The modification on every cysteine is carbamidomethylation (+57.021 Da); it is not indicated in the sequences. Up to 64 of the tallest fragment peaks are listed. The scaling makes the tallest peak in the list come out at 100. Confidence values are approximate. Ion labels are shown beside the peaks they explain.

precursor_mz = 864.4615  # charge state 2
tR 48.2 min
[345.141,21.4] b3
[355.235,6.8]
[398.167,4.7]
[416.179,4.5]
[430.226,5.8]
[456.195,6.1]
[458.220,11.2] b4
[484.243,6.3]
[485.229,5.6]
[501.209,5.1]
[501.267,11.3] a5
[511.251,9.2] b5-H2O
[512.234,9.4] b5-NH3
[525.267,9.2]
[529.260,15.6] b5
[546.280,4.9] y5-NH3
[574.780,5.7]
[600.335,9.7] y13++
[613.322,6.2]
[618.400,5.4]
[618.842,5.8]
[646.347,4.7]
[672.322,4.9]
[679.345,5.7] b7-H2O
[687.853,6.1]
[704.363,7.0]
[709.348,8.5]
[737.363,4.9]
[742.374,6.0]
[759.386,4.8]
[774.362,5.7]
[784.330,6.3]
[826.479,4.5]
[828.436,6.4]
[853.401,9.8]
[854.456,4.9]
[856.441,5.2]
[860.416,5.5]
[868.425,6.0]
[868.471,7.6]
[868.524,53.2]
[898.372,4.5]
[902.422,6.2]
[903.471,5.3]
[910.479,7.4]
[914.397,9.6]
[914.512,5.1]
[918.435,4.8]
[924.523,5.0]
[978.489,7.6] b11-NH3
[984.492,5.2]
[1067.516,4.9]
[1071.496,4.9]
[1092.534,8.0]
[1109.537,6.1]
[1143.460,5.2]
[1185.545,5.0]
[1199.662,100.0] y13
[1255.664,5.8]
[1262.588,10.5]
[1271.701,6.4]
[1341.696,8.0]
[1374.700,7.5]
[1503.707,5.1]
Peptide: TENLAPAGLGAGLTSLDK, probability 60%; else something unlisted, probability 40%
Measured neutral mass: 1726.908 Da

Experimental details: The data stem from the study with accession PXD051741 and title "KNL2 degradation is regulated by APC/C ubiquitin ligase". The sample was obtained from Arabidopsis thaliana. The sample: extract: IgG bead affinity purification, in-gel tryptic digest. The proteins underwent trypsin digestion. The mass spectrometer was maXis.